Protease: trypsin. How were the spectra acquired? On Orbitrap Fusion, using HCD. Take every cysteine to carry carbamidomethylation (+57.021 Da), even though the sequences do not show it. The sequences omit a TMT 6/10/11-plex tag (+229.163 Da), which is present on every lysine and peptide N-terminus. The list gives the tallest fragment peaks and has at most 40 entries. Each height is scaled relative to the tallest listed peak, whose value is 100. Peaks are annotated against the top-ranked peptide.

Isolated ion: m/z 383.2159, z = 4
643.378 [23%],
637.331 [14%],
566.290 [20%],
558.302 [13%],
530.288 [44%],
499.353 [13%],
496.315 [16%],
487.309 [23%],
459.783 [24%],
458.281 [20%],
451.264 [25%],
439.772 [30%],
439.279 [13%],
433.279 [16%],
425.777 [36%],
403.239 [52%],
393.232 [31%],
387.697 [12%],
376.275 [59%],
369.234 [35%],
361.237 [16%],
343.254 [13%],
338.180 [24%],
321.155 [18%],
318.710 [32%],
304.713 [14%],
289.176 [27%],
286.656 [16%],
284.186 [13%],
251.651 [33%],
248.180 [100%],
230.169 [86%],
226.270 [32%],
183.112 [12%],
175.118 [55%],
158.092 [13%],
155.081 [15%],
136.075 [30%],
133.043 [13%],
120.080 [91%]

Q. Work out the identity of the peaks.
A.
- 175.118: y1 +R
- 338.180: y2 +Y
- 451.264: y3 +I
- 566.290: y4 +D
- 637.331: y5 +A
- 387.697: y6 2+ +H
- 393.232: b1 +Y
- 530.288: b2 +H
- 643.378: b3 +I
- 158.092: y1-NH3
- 321.155: y2-NH3
- 136.075: imm Y
- 230.169: whole tag

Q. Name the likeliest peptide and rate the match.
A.
* YHIIHADIYR - high, 99%

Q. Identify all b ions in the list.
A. b1, b2 and b3.

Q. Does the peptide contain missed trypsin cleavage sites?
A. None.